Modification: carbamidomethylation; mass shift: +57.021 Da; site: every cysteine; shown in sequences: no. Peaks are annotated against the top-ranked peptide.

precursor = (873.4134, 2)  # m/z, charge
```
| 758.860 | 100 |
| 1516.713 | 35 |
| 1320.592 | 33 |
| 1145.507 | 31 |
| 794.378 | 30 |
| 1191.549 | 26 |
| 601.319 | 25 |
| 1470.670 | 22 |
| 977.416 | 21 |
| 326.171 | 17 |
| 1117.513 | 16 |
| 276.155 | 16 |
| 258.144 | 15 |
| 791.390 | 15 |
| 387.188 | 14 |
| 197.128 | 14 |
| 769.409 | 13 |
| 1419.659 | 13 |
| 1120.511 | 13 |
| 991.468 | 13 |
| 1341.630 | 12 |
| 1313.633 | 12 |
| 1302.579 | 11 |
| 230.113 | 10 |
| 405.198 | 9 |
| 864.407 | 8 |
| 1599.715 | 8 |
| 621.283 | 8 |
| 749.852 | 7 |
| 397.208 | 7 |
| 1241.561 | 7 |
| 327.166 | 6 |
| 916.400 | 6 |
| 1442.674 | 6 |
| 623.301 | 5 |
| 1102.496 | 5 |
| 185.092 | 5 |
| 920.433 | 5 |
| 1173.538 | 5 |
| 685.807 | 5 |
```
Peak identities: int PV 197.128, b3 230.113, y2-H2O 258.144, y2 276.155, int PVE 326.171, b4 327.166, y3-H2O 387.188, int APVE 397.208, y3 405.198, y5 601.319, int PAPVEE 623.301, y14-H2O++ 749.852, y14++ 758.860, y7 769.409, y15++ 794.378, precursor-H2O++ 864.407, y8 920.433, b10 977.416, y9 991.468, y10-H2O 1102.496, a12 1117.513, y10 1120.511, b12 1145.507, y11-H2O 1173.538, y11 1191.549, y12-H2O 1302.579, a14 1313.633, y12 1320.592, b14 1341.630, y13 1419.659, a15 1442.674, b15 1470.670, y14 1516.713, b16 1599.715
Best hit: SAAPVEAEAEPAPVEEK, carrying a sodium ion in place of a proton (+21.982 Da) at an undetermined site
How sure: 90%
Alternative assignments: n/a
Species: Chaetomium thermophilum | Neutral mass: 1744.812 Da

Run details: Sample organism: Thermochaetoides thermophila. Experimental condition: material: purified mitochondrial complex I. The sample was digested using trypsin. The instrument in this experiment was Orbitrap Fusion Lumos; ions were fragmented by HCD.